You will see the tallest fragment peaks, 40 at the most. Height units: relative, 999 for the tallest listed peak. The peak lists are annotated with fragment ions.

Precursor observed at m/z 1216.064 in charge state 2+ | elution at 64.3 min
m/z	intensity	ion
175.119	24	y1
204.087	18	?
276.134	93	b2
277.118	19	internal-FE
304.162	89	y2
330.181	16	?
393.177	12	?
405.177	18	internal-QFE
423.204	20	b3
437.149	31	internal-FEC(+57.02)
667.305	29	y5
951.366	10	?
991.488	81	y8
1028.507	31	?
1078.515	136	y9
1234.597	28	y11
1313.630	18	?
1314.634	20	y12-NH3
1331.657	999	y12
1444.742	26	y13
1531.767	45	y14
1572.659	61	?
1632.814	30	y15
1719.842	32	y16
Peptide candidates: {"FQFEC(+57.02)STSIPGVSPQVTFDER": 0.99}
Modifications: carbamidomethylation on C5
Elemental formula: C107H159N27O36S
Explained intensity: 91%
Bond coverage: 13 of 20
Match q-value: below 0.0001
Measured neutral mass: 2430.113 Da
Residues the ladder does not order: F1-Q2, E4-C5, G11-V12, P14-V16, T17-D19

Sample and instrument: Sample: Schistosoma mansoni. Experimental condition: material: esophageal fragment; time: adult, 45 days after mouse infection. The protease here was trypsin.